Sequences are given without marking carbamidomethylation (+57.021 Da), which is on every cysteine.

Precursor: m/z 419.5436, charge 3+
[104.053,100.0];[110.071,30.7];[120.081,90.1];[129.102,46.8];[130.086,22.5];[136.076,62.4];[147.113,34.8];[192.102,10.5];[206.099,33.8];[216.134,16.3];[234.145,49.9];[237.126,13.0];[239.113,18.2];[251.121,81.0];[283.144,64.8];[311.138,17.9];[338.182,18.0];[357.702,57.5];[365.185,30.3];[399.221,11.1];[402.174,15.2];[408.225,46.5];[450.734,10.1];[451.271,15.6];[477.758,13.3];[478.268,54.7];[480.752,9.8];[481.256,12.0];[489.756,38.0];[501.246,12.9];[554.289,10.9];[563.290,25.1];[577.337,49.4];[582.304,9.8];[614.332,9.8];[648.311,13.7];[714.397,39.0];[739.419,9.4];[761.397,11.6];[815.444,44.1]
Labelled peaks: {"y1+ +K": 147.113, "y2+ +S": 234.145, "y3+ +M": 365.185, "y4+ +L": 478.268, "y5+ +V": 577.337, "y6+ +H": 714.397, "y6++": 357.702, "y7+ +T": 815.444, "y7++": 408.225, "y8++ +Y": 489.756, "y9++ +F": 563.290, "y1-H2O+": 129.102, "y1-NH3+": 130.086, "y2-H2O+": 216.134, "y7-H2O++": 399.221, "y8-H2O++": 480.752, "y9-H2O++": 554.289, "a2+": 251.121, "internal-TH": 239.113, "internal-FY-CO": 283.144, "internal-FY": 311.138, "internal-THV": 338.182, "internal-YTH": 402.174, "internal-THVL": 451.271, "internal-HVLM": 481.256, "internal-YTHV": 501.246, "imm M": 104.053, "imm H": 110.071, "imm F": 120.081, "imm Y": 136.076}
Potential peptides:
  MFYTHVLMSK (confident, 99%)
PTMs: none
Calculated monoisotopic mass: 1255.6093 Da
Precursor error: -0.3 ppm
Explained intensity: 89%
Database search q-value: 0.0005
Order not shown by the fragments: none

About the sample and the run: Fragmentation: HCD; instrument: Orbitrap Fusion ETD. The peptides are synthetic standards.